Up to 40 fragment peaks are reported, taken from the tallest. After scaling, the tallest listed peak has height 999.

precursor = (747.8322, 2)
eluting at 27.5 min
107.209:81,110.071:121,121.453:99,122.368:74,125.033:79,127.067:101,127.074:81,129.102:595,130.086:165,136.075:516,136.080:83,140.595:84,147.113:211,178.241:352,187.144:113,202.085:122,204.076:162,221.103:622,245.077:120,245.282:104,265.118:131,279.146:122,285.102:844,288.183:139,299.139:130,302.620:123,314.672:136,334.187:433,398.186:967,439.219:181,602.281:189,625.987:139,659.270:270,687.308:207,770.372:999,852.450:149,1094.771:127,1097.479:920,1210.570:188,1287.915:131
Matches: {"M[+15.9949]HIPDDPAYYEK": "very high"}
Formula: C67H95N15O22S
Theoretical neutral mass: 1493.6497 Da
Mass error: +0.1 ppm
Share of listed intensity explained: 69%
Bond coverage: 6 of 11
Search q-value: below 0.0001
Observed mass: 1493.650 Da
Order taken from the database: M1-H2, P4-D6, P7-A8, Y10-E11
Peak assignments: 147.113: y1, 439.219: y3, 602.281: y4, 770.372: y6, 1097.479: y9, 1210.570: y10, 285.102: b2, 398.186: b3, 129.102: y1-H2O, 130.086: y1-NH3, 221.103: b2-CH4SO, 334.187: b3-CH4SO, 659.270: PDDPAY internal, 110.071: imm(H), 136.075: imm(Y)

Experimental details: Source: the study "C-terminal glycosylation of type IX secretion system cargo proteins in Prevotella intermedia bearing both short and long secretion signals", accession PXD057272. The specimen is from Prevotella intermedia ATCC 25611 = DSM 20706. Experimental condition: strain: ATCC 25611; medium: brain-heart infusion and tryptic soy broth with hemin, vitamin K and cysteine; time: 24 h growth. The protease used was trypsin. MS instrument: Orbitrap Fusion Lumos.